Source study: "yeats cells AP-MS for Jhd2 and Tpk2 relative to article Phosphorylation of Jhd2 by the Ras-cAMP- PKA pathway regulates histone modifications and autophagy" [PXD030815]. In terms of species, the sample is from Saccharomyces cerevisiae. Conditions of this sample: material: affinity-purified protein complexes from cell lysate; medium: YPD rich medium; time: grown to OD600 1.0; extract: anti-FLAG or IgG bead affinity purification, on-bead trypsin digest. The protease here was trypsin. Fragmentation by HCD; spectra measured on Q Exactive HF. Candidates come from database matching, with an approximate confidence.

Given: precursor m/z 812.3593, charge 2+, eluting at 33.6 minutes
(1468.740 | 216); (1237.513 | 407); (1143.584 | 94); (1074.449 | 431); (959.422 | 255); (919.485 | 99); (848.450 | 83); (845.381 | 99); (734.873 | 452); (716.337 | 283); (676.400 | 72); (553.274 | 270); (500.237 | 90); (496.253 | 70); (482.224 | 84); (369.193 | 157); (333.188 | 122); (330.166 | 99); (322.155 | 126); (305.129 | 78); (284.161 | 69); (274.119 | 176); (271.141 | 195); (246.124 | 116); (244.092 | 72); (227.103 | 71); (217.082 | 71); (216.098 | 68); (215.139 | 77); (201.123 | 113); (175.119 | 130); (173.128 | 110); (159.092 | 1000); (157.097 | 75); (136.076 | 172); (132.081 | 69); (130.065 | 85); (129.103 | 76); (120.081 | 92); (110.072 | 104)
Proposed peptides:
- ISWYDNEYGYSAR	almost certain
Mods: none
Molecular formula: C74H98N18O24
Matched intensity: 62%
Bond coverage: 10 of 12
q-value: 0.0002
Protein: Glyceraldehyde-3-phosphate dehydrogenase 1 (TDH1, P00360)
Taxon: Saccharomyces cerevisiae
Neutral mass: 1622.704 Da
Termini: one end was not made by the enzyme
Order not shown by the fragments: I1-S2, S11-A12
Peak identities: immonium Y at 136.076 | immonium W at 159.092 | a2 at 173.128 | y1 at 175.119 | b2 at 201.123 | NE-CO internal at 216.098 | NE internal at 244.092 | SW-CO internal at 246.124 | SW internal at 274.119 | y3 at 333.188 | b3-H2O at 369.193 | y4 at 496.253 | y5 at 553.274 | y6 at 716.337 | y7 at 845.381 | y8 at 959.422 | y9 at 1074.449 | y10 at 1237.513